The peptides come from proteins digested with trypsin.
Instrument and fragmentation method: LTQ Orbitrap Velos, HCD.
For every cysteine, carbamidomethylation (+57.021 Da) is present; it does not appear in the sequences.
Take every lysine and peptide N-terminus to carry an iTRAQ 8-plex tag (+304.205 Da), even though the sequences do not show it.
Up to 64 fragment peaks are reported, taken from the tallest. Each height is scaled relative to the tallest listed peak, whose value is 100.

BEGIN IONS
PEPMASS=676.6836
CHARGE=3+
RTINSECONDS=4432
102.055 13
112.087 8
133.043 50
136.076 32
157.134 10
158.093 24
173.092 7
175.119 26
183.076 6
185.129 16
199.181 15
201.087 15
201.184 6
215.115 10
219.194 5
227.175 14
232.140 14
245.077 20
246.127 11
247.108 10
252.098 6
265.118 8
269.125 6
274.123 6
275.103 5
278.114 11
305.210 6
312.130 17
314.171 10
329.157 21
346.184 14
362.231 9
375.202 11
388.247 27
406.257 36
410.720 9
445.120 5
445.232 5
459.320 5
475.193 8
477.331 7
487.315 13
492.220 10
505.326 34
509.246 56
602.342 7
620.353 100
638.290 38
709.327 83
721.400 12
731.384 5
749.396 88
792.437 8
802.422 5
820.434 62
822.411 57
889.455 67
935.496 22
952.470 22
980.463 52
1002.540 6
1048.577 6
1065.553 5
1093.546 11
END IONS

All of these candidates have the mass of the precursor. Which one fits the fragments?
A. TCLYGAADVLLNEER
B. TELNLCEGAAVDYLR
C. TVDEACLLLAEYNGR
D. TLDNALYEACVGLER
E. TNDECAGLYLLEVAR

Option C: TVDEACLLLAEYNGR. b and y ions that find a matching peak: 3 for A, 2 for B, 16 for C, 2 for D and 2 for E.

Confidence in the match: high
Explained peaks: imm(E) = 102.055, imm(R-NH3) = 112.087, imm(C(cam)) = 133.043, imm(Y) = 136.076, int LA-CO = 157.134, y1-NH3 = 158.093, int EA-CO = 173.092, y1 = 175.119, int EA-H2O = 183.076, int LA = 185.129, int LL-CO = 199.181, int EA = 201.087, y2-NH3 = 215.115, int LL = 227.175, y2 = 232.140, int DE = 245.077, int CL-CO = 246.127, int CL = 274.123, int YN = 278.114, cleaved tag = 305.210, int LAE = 314.171, y3-NH3 = 329.157, y3 = 346.184, b1 = 406.257, a2 = 477.331, b2-H2O = 487.315, y4-NH3 = 492.220, b2 = 505.326, y4 = 509.246, b3-H2O = 602.342, b3 = 620.353, y5 = 638.290, y6 = 709.327, a4 = 721.400, b4-H2O = 731.384, b4 = 749.396, a5 = 792.437, b5-H2O = 802.422, b5 = 820.434, y7 = 822.411, y8 = 935.496, a6 = 952.470, b6 = 980.463, y9 = 1048.577, a7 = 1065.553, b7 = 1093.546